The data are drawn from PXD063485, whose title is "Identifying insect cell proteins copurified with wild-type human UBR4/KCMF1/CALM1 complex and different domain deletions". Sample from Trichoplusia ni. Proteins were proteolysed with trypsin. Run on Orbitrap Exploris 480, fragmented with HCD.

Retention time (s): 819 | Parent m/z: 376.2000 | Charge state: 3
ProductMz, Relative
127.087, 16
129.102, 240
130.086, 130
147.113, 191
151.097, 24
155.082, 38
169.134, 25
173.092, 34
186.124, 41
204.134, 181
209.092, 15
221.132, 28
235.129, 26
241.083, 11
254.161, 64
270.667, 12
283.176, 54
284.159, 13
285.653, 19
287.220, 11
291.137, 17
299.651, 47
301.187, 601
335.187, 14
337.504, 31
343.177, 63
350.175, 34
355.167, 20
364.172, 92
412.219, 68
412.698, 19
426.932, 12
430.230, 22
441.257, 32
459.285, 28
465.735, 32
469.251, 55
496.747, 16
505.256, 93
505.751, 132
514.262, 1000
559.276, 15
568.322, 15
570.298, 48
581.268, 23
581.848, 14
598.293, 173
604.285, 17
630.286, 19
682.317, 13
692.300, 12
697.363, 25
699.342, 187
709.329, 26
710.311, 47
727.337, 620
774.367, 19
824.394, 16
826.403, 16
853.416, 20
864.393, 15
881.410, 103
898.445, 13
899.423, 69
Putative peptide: VPRSQEEPGK
Confidence: 99%
Modifications: none | Formula: C47H79N15O17 | Error: +0.3 ppm | Share of listed intensity explained: 77% | Organism: Trichoplusia ni | Observed mass: 1125.578 Da | Stretches of unproven order: S4-Q5
Fragment matches:
127.087 → int(PG-CO)
129.102 → y1-H2O
130.086 → y1-NH3
147.113 → y1
151.097 → y3++
155.082 → int(PG)
169.134 → a2
186.124 → y2-H2O
204.134 → y2
254.161 → int(PR)
283.176 → y3-H2O
284.159 → y3-NH3
301.187 → y3
343.177 → y9+++
412.219 → y4-H2O
430.230 → y4
465.735 → y8++
469.251 → int(PRSQ)
505.256 → y9-H2O++
505.751 → y9-NH3++
514.262 → y9++
559.276 → y5
568.322 → b5
598.293 → int(PRSQE)
697.363 → b6
727.337 → int(PRSQEE)
774.367 → y7
826.403 → b7